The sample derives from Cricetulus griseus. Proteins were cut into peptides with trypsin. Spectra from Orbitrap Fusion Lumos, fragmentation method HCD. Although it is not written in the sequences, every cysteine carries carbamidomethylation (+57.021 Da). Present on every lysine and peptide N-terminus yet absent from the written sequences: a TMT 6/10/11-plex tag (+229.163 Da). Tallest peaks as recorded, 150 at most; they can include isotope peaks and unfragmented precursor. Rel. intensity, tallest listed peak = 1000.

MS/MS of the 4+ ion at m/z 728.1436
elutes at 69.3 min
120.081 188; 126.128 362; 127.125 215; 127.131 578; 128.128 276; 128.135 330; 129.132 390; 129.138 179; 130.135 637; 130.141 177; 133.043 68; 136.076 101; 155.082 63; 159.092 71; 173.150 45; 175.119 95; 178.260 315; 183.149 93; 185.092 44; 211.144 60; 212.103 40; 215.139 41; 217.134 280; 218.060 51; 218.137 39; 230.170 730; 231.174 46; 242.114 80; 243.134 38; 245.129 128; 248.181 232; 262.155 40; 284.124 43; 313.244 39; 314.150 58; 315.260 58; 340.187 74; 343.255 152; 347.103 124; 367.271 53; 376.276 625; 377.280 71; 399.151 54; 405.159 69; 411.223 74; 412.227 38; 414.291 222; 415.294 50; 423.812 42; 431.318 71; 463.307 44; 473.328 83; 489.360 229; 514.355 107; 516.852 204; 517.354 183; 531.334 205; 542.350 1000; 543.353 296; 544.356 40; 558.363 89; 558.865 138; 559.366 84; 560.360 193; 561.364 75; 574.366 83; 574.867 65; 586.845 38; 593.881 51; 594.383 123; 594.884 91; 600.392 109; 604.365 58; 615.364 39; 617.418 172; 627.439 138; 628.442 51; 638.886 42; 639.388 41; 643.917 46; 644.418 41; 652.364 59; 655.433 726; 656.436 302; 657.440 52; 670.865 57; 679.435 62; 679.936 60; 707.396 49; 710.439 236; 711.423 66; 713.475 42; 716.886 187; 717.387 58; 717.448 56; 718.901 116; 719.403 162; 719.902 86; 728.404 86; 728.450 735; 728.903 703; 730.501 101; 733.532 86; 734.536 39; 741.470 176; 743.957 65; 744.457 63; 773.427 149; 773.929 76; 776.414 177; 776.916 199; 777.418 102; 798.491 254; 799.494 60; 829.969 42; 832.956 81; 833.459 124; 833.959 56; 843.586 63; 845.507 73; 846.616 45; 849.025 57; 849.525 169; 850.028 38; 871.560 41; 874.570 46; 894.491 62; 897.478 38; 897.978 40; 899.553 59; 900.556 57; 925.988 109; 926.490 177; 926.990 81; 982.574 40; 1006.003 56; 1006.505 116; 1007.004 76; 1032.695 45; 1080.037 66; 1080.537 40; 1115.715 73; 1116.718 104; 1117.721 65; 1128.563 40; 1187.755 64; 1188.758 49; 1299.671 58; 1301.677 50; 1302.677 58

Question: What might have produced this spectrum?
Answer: IAQIPFCGEIDCEDWIKK, 0.99

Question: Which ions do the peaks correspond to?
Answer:
Imm-F	120.081
reporter	126.128
reporter	127.125
reporter	127.131
reporter	128.128
reporter	128.135
reporter	129.132
reporter	129.138
reporter	130.135
reporter	130.141
Imm-C(cam)	133.043
Imm-W	159.092
tag ion	230.170
tag ion M+1	231.174
a1+	315.260
b1+	343.255
int(CGE)	347.103
y2++	367.271
y1+	376.276
y1+ M+1	377.280
int(PFC)	405.159
b2+	414.291
b2+ M+1	415.294
y3++	423.812
a3+	514.355
y4++	516.852
y4++ M+1	517.354
b3+	542.350
b3+ M+1	543.353
b3+ M+2	544.356
y5++	574.366
y5++ M+1	574.867
a4+	627.439
a4+ M+1	628.442
y6++	638.886
y6++ M+1	639.388
b4+	655.433
b4+ M+1	656.436
b4+ M+2	657.440
y7++	718.901
y7++ M+1	719.403
y7++ M+2	719.902
y2+	733.532
y2+ M+1	734.536
y8++	776.414
y8++ M+1	776.916
y8++ M+2	777.418
y9++	832.956
y9++ M+1	833.459
y9++ M+2	833.959
y3+	846.616
a6+	871.560
y10++	897.478
y10++ M+1	897.978
b6+	899.553
b6+ M+1	900.556
y11++	925.988
y11++ M+1	926.490
y11++ M+2	926.990
y12++	1006.003
y12++ M+1	1006.505
y12++ M+2	1007.004
y4+	1032.695

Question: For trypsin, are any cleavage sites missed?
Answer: The missed-cleavage count is 1, with no cut after K17.

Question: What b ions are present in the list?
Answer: b1, b2, b3, b4 and b6.